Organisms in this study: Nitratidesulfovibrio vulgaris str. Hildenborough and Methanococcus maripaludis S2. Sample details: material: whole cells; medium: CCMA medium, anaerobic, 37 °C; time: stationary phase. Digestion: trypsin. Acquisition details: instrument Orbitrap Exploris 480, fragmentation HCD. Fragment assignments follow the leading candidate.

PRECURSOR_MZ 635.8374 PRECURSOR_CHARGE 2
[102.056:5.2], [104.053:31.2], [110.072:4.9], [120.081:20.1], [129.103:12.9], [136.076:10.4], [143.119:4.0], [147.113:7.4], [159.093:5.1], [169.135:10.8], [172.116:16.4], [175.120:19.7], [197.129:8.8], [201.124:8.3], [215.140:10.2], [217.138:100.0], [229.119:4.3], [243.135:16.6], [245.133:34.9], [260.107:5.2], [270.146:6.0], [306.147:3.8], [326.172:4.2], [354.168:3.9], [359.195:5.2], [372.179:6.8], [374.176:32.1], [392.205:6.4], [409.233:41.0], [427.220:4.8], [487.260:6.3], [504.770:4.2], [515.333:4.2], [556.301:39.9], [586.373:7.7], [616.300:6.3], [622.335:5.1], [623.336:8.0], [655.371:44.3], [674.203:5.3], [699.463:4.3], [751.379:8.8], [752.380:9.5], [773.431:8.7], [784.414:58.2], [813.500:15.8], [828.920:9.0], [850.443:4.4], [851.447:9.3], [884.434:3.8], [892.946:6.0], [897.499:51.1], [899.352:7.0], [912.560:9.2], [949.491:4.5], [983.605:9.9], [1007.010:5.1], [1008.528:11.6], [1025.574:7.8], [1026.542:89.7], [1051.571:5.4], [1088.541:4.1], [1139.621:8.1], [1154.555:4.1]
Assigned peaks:
175.120,y1 +R
409.233,y3 +PH
556.301,y4 +F
655.371,y5 +V
784.414,y6 +E
897.499,y7 +L
1026.542,y8 +E
1139.621,y9 +I
245.133,b2 +MI
374.176,b3 +E
487.260,b4 +L
616.300,b5 +E
392.205,y3-NH3
1008.528,y8-H2O
504.770,y8-H2O++
217.138,a2
201.124,int(EV-CO)
215.140,int(IE-CO)
229.119,int(EV)
243.135,int(IE)
354.168,int(ELE-H2O)
372.179,int(ELE)
102.056,imm E
104.053,imm M
110.072,imm H
120.081,imm F
Candidate: MIELEVFPHR
Est. probability: 0.99
Mods: none; Theoretical neutral mass: 1269.6540 Da; Precursor mass error: +4.9 ppm; Bonds covered: 8 of 9; Protein: Methyl-coenzyme M reductase I, protein D (mcrD, Q6LWZ8); Taxon: Methanococcus maripaludis
Likely co-fragmented peptide: STVAVNLAVGLAR, 2+, precursor 635.88. Ions: b4 359.195, y5 515.333, y6 586.373, y8 813.500, y9 912.560, y10 983.605